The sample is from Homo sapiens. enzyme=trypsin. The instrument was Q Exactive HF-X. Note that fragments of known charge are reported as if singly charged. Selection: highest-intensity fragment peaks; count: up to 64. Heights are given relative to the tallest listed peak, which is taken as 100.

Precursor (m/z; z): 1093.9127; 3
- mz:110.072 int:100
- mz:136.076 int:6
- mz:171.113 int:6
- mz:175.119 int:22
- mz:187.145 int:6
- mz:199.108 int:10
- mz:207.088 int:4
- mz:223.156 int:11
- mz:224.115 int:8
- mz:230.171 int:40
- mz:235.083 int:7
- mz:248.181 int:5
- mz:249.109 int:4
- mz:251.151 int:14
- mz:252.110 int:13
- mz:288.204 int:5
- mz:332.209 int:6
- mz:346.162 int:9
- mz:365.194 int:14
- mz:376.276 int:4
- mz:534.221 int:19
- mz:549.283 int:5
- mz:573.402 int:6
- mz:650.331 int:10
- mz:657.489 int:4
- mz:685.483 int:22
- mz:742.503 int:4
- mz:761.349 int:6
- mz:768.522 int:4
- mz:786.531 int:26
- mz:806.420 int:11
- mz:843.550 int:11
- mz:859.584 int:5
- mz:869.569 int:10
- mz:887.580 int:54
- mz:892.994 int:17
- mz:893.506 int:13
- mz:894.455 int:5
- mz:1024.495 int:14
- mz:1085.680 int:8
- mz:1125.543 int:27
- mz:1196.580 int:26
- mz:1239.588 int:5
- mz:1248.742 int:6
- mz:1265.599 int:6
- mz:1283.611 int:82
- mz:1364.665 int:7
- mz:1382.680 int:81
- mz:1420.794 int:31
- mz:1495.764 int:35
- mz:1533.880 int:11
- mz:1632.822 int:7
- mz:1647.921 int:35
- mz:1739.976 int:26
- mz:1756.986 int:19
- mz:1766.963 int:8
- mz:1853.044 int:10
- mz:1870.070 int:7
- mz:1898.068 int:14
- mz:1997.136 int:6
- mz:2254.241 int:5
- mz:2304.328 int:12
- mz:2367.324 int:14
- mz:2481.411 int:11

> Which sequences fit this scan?
TLK(tmt)LTTPTYGDLNHLVSATMSGVTTC(cam)LR 0.99

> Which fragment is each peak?
* 175.119 = y1
* 288.204 = y2
* 549.283 = y4
* 650.331 = y5
* 806.420 = y7
* 1024.495 = y9
* 1125.543 = y10
* 1196.580 = y11
* 1283.611 = y12
* 1382.680 = y13
* 1495.764 = y14
* 1632.822 = y15
* 685.483 = b4
* 786.531 = b5
* 887.580 = b6
* 1085.680 = b8
* 1248.742 = b9
* 1420.794 = b11
* 1533.880 = b12
* 1647.921 = b13
* 892.994 = b14 2+
* 1898.068 = b15
* 1997.136 = b16
* 1265.599 = y12-H2O
* 1364.665 = y13-H2O
* 768.522 = b5-H2O
* 869.569 = b6-H2O
* 1766.963 = b14-H2O
* 187.145 = a2
* 657.489 = a4
* 859.584 = a6
* 1870.070 = a15
* 171.113 = internal TP-CO
* 199.108 = internal TP
* 223.156 = internal HL-CO
* 224.115 = internal NH-CO
* 251.151 = internal HL
* 252.110 = internal NH
* 365.194 = internal LNH
* 534.221 = internal PTYGD
* 110.072 = imm. H
* 136.076 = imm. Y
* 230.171 = cleaved tag